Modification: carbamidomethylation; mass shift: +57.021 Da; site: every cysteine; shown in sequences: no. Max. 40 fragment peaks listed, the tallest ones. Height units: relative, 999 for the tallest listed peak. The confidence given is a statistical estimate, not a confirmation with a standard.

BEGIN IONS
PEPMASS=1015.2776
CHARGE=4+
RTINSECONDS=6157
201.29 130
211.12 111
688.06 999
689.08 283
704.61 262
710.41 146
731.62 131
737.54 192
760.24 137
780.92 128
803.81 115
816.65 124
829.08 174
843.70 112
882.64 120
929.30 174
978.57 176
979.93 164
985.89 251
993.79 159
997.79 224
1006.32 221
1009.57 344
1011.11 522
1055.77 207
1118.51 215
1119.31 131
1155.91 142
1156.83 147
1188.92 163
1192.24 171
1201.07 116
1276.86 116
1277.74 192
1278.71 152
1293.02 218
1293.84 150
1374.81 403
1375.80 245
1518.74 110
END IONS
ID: ISPILLTTADFSHGANFAIADATVLGSPPETM[Oxidation]TLSQQVK (fairly high, 90%)
Chemical formula: C180H289N45O59S; Theoretical neutral mass: 4057.0718 Da; Explained intensity: 49%; Observed mass: 4057.081 Da; Order not shown by the fragments: I1-S2, P3-A18, D21-V24, P29-K39
Annotated peaks:
1277.74,y11
1374.81,y12
688.06,y12²⁺
731.62,y13²⁺
1518.74,y14
816.65,y15²⁺
1009.57,y19²⁺
201.29,b2
929.30,b18²⁺
985.89,b19²⁺
710.41,a7
882.64,a9
1011.11,precursor-H2O⁴⁺
1278.71,y11 13C
1375.80,y12 13C

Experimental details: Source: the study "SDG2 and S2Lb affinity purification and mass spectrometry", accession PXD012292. The origin of the sample is Arabidopsis thaliana. The protein sample was treated with trypsin for digestion. Analysis was carried out on Orbitrap Fusion. Fragment masses are of low resolution, good to about 0.5 m/z.